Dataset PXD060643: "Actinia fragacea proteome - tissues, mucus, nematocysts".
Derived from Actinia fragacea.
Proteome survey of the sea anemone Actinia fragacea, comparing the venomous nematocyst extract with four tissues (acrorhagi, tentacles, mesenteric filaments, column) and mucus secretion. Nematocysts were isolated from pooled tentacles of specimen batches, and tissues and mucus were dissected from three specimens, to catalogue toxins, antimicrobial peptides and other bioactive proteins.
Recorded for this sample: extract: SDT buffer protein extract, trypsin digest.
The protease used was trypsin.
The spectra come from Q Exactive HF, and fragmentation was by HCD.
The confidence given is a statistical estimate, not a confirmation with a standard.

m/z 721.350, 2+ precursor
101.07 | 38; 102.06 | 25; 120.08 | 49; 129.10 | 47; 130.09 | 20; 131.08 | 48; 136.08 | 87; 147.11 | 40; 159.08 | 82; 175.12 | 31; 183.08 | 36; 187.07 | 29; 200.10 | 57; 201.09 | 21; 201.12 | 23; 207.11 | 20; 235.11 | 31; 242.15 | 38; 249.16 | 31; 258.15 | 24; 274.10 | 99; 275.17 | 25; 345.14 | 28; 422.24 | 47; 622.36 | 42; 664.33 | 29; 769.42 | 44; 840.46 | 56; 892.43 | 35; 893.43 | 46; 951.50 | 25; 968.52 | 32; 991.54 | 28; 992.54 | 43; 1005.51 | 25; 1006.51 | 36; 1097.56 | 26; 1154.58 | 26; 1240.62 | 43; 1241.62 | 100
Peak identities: 147.11 y1 +K | 275.17 y2 +Q | 422.24 y3 +F | 622.36 y5 +SL | 769.42 y6 +F | 840.46 y7 +A | 968.52 y8 +Q | 1097.56 y9 +E | 159.08 b2 +SA | 274.10 b3 +D | 345.14 b4 +A | 129.10 y1-H2O | 130.09 y1-NH3 | 258.15 y2-NH3 | 951.50 y8-NH3 | 131.08 a2 | 183.08 int(AE-H2O) | 187.07 int(AD) | 200.10 int(QA) | 201.09 int(AE) | 201.12 int(SL) | 207.11 int(FS-CO) | 235.11 int(FS) | 101.07 imm. Q | 102.06 imm. E | 120.08 imm. F
Call: SADAEQAFSLFQK
Confidence: very high
Other candidates: n/a
Modifications: none | Elemental formula: C64H96N16O22 | Calculated mass: 1440.6885 Da | Backbone bonds with an ion: 10 of 12 | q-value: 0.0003 | Protein match: Cdc42-interacting protein 4 homolog (LOC116298273, A0A6P8IB18) | Protein positions: 143-155 | Order not fixed by the main ion series: S1-A2, S9-L10